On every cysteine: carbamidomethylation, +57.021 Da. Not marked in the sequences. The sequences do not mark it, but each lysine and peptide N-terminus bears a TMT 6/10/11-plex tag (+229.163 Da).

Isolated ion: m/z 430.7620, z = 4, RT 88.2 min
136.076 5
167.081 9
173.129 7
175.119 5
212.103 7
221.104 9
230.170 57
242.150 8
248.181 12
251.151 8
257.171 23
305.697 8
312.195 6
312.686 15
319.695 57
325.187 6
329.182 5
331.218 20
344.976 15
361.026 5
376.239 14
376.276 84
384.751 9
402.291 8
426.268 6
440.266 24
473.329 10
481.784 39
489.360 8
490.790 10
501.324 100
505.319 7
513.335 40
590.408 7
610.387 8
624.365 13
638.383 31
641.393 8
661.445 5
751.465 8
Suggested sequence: TVAHLQTVQHK
P(correct): 99%
Other possibilities: nothing close
Elemental formula: C71[13C]8H132N20[15N]2O20; Calculated mass: 1719.0197 Da; Bond coverage: 9 of 10; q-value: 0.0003; Protein: Long-chain specific acyl-CoA dehydrogenase, mitochondrial (ACADL, P28330); Position in protein: 323-333; Order not shown by the fragments: V2-A3
Assignments:
230.17: intact tag
242.15: internal LQ
251.15: internal HL
257.17: y2++
312.69: y3-NH3++
319.70: b4++
329.18: internal QTV
331.22: b1
376.24: b5++
376.28: y1
402.29: a2
440.27: b6++
473.33: a3
481.78: b7-H2O++
490.79: b7++
501.32: b3
513.34: y2
610.39: a4
624.37: y3-NH3
638.38: b4
641.39: y3
751.47: b5

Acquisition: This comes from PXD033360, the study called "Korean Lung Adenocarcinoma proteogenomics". The sample is from Homo sapiens. Recorded for this sample: material: lung tissue; clinical group: never-smoker lung adenocarcinoma without EGFR or ALK alteration; extract: tryptic peptides, high-pH reversed-phase fraction, global proteome; fraction: 11. Peptides were generated by digestion with trypsin. Peptides were fragmented with HCD and the spectra were recorded on Q Exactive.